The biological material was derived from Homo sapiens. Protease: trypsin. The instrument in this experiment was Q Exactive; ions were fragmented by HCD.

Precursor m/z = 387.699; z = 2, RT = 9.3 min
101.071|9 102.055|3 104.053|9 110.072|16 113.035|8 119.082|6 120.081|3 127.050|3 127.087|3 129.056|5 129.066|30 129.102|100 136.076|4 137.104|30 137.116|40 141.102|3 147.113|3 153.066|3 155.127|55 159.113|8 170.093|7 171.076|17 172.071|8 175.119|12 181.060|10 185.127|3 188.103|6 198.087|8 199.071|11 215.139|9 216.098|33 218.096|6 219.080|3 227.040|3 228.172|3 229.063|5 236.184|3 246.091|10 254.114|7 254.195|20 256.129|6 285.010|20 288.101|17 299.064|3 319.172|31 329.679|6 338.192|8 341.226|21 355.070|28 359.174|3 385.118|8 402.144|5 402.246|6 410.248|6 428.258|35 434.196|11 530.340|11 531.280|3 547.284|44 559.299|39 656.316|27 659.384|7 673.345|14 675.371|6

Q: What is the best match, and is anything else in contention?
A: TNMSSVK[+8.0142]
Probability: 99%
Lower-ranked matches: none

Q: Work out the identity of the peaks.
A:
mz,ion
104.053,Imm-M
137.116,y1-H2O
155.127,y1
188.103,a2
198.087,b2-H2O
199.071,b2-NH3
216.098,b2
236.184,y2-H2O
254.195,y2
341.226,y3
410.248,y4-H2O
428.258,y4
559.299,y5
656.316,y6-NH3
673.345,y6

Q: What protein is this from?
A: Mediator of DNA damage checkpoint protein 1 (MDC1, Q14676), residues 1314 to 1320.

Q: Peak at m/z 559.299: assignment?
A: The peak at m/z 559.299 is y5: the last 5 residues (MSSVK), charge 1+.

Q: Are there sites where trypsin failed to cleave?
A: Count: 0.